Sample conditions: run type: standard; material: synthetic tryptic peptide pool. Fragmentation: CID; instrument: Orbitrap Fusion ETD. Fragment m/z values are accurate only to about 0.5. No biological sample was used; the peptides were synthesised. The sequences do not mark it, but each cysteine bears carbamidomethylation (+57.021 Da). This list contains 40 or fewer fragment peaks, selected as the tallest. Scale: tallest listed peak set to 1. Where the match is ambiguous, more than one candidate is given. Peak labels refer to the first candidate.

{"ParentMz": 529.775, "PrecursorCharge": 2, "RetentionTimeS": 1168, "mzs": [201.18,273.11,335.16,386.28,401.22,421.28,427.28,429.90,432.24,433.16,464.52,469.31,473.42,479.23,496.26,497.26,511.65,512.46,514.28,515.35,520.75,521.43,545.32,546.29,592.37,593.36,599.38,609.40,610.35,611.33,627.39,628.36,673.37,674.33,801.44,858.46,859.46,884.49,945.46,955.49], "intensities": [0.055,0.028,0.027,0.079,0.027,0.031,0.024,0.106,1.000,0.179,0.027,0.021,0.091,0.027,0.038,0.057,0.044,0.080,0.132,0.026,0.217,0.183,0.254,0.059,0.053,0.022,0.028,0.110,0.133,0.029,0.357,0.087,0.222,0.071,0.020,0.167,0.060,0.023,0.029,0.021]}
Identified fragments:
335.16	y2 +CR
432.24	y3 +P
545.32	y4 +L
273.11	y4++
673.37	y5 +Q
801.44	y6 +Q
401.22	y6++
858.46	y7 +G
429.90	y7++
945.46	y8 +S
473.42	y8++
201.18	b2 +LS
386.28	b4 +GQ
514.28	b5 +Q
627.39	b6 +L
884.49	b8 +PC
496.26	b5-H2O
497.26	b5-NH3
609.40	b6-H2O
610.35	b6-NH3
599.38	a6
520.75	precursor-H2O++
433.16	y3 13C
515.35	b5 13C
546.29	y4 13C
611.33	b6-NH3 13C
628.36	b6 13C
674.33	y5 13C
859.46	y7 13C
Leading candidate: LSGQQLPCR 99%
Modified residues: only the fixed ones
Monoisotopic mass: 1057.5339 Da
Matched intensity: 87%
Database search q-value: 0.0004
Neutral mass: 1057.535 Da
Order taken from the database: none